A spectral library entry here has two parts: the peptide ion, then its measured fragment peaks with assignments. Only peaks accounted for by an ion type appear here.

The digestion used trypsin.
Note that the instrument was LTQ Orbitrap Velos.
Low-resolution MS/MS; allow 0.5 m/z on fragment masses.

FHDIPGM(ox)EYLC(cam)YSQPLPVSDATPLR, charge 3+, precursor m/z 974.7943
```text
385.23; 13.17 = y3
478.37; 10.94 = y9++
486.33; 4.27 = y4
513.20; 12.38 = b4
557.33; 7.04 = y5
583.37; 13.49 = y11++
672.34; 6.09 = y6
759.44; 19.93 = y7
760.32; 6.04 = y7 M+1
772.07; 12.99 = b12++
815.42; 14.95 = b13++
852.55; 5.61 = y15++
870.52; 19.35 = b14-H2O++
879.59; 65.87 = b14++
928.07; 14.67 = b15++
943.47; 5.94 = b8
955.47; 75.00 = y9
956.51; 43.31 = y9 M+1
1068.67; 5.85 = y10
1082.71; 11.08 = b18++
1165.61; 100.00 = y11
1166.60; 71.97 = y11 M+1
1205.72; 16.35 = y21++
1219.40; 9.76 = b10 or b21++
1269.77; 19.65 = b22++
1276.63; 5.39 = y12-NH3
1293.74; 3.84 = y12
1379.51; 4.79 = b11
1380.66; 12.12 = y13
1381.60; 5.28 = y13 M+1
1542.63; 4.09 = b12
1543.72; 6.30 = y14
1629.60; 4.29 = b13
1757.71; 11.38 = b14
1758.65; 12.08 = b14 M+1
```
ID confidence: 99%

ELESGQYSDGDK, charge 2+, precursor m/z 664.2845
```text
225.11; 16.51 = b2-H2O
319.25; 15.74 = y3
354.26; 35.81 = b3-H2O
434.25; 23.77 = y4
441.26; 21.55 = b4-H2O
516.36; 25.80 = b5
521.29; 90.94 = y5
522.29; 20.65 = y5 M+1
543.40; 34.19 = y10++
626.27; 47.85 = b6-H2O
684.35; 100.00 = y6
685.41; 29.85 = y6 M+1
789.39; 49.70 = b7-H2O
812.42; 17.70 = y7
869.43; 51.82 = y8
870.40; 22.90 = y8 M+1
956.41; 87.96 = y9
957.42; 33.47 = y9 M+1
1085.49; 27.10 = y10
```
ID confidence: 99%